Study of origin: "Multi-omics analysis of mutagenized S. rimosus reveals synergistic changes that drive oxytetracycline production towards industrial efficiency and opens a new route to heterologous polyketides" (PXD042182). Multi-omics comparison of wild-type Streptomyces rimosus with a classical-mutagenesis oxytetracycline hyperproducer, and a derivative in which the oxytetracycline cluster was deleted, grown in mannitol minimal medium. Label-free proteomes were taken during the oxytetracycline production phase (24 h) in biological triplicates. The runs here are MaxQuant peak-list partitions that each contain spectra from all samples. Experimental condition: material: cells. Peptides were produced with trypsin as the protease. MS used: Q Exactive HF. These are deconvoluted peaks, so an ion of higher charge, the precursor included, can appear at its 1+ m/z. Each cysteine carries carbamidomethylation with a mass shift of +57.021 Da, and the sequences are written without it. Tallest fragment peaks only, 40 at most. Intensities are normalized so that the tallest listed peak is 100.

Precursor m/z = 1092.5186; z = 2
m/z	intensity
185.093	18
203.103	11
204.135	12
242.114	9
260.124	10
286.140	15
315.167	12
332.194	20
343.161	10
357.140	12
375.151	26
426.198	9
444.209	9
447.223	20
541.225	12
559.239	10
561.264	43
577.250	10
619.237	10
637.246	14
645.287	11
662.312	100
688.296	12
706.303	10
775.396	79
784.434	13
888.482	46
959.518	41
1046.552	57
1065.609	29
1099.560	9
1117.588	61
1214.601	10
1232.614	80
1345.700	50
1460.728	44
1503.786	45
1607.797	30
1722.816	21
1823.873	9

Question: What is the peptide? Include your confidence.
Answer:
- TTTGTDFDLDASALLTNDQGK (99%)

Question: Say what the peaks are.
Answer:
204.135: y2+
332.194: y3+
447.223: y4+
561.264: y5+
662.312: y6+
775.396: y7+
888.482: y8+
959.518: y9+
1046.552: y10+
1117.588: y11+
1232.614: y12+
1345.700: y13+
1460.728: y14+
1607.797: y15+
1722.816: y16+
1823.873: y17+
203.103: b2+
577.250: b6+
315.167: y3-NH3+
645.287: y6-NH3+
1214.601: y12-H2O+
185.093: b2-H2O+
286.140: b3-H2O+
343.161: b4-H2O+
444.209: b5-H2O+
559.239: b6-H2O+
706.303: b7-H2O+
242.114: int TTG-H2O
260.124: int TTG
375.151: int TGTD